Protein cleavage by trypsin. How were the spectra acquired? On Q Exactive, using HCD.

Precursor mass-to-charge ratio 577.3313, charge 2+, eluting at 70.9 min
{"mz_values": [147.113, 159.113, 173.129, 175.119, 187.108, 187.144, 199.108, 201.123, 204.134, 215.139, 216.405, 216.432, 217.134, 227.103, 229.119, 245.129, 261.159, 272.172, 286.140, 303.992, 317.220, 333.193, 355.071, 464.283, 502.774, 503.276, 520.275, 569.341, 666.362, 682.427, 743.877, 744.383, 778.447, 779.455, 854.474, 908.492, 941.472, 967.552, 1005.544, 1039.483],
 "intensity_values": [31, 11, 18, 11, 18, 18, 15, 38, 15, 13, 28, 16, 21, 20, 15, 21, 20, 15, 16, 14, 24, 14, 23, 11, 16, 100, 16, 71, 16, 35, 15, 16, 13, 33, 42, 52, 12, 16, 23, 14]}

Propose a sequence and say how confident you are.
VSLGDLPTVPR - 99%

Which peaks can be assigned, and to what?
175.119 y1; 272.172 y2; 569.341 y5; 682.427 y6; 854.474 y8; 967.552 y9; 187.108 b2; 159.113 a2; 286.140 int LGD

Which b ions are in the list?
b2.

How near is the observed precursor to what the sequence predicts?
Against the calculated m/z of 577.3324, the error is -1.9 ppm.